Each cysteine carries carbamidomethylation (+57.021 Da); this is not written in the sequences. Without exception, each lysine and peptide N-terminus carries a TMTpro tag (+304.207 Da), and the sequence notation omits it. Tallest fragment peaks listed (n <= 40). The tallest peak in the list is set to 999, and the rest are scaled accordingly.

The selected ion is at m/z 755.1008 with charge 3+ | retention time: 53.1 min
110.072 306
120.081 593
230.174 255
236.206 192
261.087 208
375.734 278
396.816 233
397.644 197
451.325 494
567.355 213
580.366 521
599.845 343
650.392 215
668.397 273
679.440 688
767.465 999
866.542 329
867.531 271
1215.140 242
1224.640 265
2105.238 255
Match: YVTVVANFGETVVEK
Conf.: very high
PTMs: only the fixed ones | Chemical formula: C92[13C]14H169N19[15N]4O30 | Theoretical neutral mass: 2262.2757 Da | Precursor error: +2.2 ppm | Protein: Complement C3 (C3, P01027) | Position in protein: 106-120 | Species: Mus musculus
Annotation:
* 451.325 = y1
* 580.366 = y2
* 679.440 = y3
* 567.355 = b2
* 668.397 = b3
* 767.465 = b4
* 866.542 = b5
* 650.392 = b3-H2O
* 120.081 = imm F

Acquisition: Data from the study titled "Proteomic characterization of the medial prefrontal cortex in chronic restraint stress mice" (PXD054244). Sample from Mus musculus. Sample conditions: material: medial prefrontal cortex. The proteins underwent trypsin digestion. The data come from Orbitrap Fusion Lumos.